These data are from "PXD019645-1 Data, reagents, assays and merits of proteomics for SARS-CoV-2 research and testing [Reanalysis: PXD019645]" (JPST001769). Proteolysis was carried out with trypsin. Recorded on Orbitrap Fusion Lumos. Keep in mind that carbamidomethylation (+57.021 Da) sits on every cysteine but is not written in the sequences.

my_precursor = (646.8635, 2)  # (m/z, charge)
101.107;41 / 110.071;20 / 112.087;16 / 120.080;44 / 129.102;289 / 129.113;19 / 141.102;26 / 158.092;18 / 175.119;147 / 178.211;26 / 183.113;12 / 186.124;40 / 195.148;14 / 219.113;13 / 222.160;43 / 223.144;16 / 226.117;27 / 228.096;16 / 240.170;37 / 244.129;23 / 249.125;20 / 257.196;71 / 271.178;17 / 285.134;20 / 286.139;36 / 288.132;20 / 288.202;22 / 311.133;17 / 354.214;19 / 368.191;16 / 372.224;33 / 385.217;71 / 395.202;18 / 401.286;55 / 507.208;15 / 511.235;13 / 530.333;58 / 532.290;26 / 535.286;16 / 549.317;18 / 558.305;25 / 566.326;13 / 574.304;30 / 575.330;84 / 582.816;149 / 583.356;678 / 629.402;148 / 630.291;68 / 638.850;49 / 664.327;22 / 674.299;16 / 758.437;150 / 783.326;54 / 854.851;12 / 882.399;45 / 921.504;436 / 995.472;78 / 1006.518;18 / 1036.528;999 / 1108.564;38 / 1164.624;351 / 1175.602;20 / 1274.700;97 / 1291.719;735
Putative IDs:
- KKDYEVELLR (99%)
Modifications: none
Calculated monoisotopic mass: 1291.7136 Da
Precursor error: -0.9 ppm
Explained intensity: 50%
Cleavages seen: 9 of 9
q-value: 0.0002
Precursor neutral mass: 1291.712 Da
Residues whose order the peaks leave open: none
Interpreted peaks: 101.107 (a1), 112.087 (imm(R-NH3)), 129.113 (imm(R)), 158.092 (y1-NH3), 175.119 (y1), 240.170 (b2-NH3), 244.129 (int KD), 257.196 (b2), 271.178 (y2-NH3), 288.202 (y2), 354.214 (b3-H2O), 372.224 (b3), 401.286 (y3), 507.208 (int DYEV), 530.333 (y4), 535.286 (b4), 574.304 (y9-NH3(2+)), 582.816 (y9(2+)), 629.402 (y5), 664.327 (b5), 758.437 (y6), 921.504 (y7), 1036.528 (y8), 1164.624 (y9)